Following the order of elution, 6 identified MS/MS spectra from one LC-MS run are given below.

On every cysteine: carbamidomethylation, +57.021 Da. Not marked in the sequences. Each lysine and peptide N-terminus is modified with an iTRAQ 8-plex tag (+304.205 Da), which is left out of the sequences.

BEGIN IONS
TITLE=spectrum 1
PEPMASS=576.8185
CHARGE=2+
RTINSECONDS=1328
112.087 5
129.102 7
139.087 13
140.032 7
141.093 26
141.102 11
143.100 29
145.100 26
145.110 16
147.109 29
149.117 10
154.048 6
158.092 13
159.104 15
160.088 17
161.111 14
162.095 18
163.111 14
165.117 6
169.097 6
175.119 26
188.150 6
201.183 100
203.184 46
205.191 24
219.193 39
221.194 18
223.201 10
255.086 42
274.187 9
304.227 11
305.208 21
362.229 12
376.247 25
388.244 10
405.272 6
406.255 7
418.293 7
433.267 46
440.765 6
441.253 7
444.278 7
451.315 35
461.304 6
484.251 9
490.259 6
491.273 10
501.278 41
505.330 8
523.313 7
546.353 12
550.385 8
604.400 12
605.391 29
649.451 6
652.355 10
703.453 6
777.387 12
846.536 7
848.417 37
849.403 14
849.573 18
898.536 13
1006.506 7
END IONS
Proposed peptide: AFEPATGR - 0.85
Assignments: 175.12 (y1 +R), 501.28 (y5), 777.39 (y7 +FE), 376.25 (b1 +A), 523.31 (b2 +F), 652.36 (b3 +E), 158.09 (y1-NH3), 484.25 (y5-NH3), 112.09 (imm R-NH3)

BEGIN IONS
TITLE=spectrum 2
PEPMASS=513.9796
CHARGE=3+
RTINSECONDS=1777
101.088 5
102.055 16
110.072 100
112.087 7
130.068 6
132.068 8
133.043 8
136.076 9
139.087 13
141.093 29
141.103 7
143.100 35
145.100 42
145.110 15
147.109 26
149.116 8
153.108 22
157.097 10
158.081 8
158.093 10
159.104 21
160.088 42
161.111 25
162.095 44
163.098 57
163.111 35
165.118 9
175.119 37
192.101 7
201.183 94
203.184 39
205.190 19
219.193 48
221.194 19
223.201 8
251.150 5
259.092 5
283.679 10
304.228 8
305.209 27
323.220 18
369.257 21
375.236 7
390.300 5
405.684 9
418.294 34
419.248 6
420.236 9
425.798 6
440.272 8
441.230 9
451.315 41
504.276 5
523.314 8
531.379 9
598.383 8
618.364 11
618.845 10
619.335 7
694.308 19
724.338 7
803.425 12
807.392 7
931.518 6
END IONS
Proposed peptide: KGIEESLR - 0.90
Assignments: 175.12 (y1 +R), 375.24 (y3 +SL), 504.28 (y4 +E), 803.43 (y7 +GIE), 369.26 (b1²⁺ +K), 158.09 (y1-NH3), 618.36 (b6-NH3²⁺), 102.06 (imm E), 112.09 (imm R-NH3)

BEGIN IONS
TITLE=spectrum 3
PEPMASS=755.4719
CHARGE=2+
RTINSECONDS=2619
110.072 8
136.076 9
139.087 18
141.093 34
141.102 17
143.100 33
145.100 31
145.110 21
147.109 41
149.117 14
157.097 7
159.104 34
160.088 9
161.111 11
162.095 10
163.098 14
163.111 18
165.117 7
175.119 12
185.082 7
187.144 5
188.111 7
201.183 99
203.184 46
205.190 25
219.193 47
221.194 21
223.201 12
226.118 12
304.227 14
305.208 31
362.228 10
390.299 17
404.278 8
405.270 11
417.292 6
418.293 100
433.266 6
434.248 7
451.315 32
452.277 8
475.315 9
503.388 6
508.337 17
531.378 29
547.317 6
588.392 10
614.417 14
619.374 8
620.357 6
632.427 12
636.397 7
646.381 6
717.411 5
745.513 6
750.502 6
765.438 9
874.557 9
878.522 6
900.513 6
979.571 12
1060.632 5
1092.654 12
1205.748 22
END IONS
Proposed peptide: LITLEQGK - 0.99
Assignments: 451.32 (y1 +K), 508.34 (y2 +G), 636.40 (y3 +Q), 765.44 (y4 +E), 878.52 (y5 +L), 979.57 (y6 +T), 1092.65 (y7 +I), 418.29 (b1 +L), 531.38 (b2 +I), 632.43 (b3 +T), 745.51 (b4 +L), 874.56 (b5 +E), 619.37 (y3-NH3), 614.42 (b3-H2O), 390.30 (a1), 503.39 (a2)

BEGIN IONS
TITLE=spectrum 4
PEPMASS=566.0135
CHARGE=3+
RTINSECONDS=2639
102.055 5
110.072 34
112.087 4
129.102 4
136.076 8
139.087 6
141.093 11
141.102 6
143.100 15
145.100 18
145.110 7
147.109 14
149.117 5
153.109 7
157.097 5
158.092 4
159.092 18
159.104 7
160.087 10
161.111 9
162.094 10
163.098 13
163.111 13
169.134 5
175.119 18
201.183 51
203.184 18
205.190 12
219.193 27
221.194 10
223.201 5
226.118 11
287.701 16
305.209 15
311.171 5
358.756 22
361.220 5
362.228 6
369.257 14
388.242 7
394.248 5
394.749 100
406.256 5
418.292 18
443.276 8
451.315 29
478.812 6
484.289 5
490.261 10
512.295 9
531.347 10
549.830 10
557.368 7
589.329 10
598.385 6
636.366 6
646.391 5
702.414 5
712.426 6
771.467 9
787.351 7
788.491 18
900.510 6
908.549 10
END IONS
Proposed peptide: LRVDPVNFK - 0.99
Assignments: 451.32 (y1 +K), 598.39 (y2 +F), 712.43 (y3 +N), 406.26 (y4²⁺ +V), 908.55 (y5 +P), 512.30 (y6²⁺ +D), 418.29 (b1 +L), 287.70 (b2²⁺ +R), 788.49 (b4 +VD), 394.75 (b4²⁺), 443.28 (b5²⁺ +P), 549.83 (b7²⁺ +VN), 557.37 (b2-NH3), 771.47 (b4-NH3), 484.29 (b6-NH3²⁺), 311.17 (internal PVN), 112.09 (imm R-NH3), 305.21 (intact tag)

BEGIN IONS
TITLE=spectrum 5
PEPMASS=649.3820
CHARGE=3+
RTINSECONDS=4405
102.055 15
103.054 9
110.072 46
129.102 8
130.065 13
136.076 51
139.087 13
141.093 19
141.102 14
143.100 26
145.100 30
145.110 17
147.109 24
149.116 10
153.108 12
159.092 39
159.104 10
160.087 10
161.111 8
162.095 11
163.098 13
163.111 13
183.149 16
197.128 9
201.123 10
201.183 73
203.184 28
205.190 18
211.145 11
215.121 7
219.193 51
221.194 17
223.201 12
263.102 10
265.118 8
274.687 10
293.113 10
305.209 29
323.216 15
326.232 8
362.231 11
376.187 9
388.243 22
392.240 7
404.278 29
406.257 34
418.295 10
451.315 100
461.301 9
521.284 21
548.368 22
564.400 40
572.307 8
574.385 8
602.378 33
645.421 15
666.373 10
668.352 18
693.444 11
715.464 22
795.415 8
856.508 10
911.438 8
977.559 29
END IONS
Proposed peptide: TPVLFDIYEIK - 0.99
Assignments: 451.32 (y1 +K), 564.40 (y2 +I), 693.44 (y3 +E), 856.51 (y4 +Y), 406.26 (b1 +T), 602.38 (b3 +PV), 715.46 (b4 +L), 977.56 (b6 +FD), 574.39 (a3), 376.19 (internal LFD), 572.31 (internal PVLFD), 102.06 (imm E), 136.08 (imm Y)

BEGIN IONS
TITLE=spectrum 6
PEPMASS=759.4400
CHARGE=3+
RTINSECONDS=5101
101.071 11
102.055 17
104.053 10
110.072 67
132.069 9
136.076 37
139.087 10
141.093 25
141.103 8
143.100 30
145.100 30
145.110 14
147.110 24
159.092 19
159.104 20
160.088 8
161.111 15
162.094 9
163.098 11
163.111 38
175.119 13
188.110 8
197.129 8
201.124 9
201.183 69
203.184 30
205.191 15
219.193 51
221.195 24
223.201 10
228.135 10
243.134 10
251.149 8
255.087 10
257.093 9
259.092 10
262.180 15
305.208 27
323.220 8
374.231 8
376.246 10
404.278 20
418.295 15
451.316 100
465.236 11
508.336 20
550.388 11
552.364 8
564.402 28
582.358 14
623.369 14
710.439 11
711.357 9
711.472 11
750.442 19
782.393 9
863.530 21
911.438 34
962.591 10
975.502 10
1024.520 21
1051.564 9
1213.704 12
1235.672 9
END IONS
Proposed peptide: LGFAGLVQEISFGTTK - 0.90
Assignments: 451.32 (y1 +K), 552.36 (y2 +T), 710.44 (y4 +GT), 418.30 (b1 +L), 750.44 (b5), 863.53 (b6 +L), 962.59 (b7 +V), 101.07 (imm Q), 102.06 (imm E)

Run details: Biological source: Homo sapiens. Enzymatic digestion was performed using trypsin. Mass spectrometer: Q Exactive.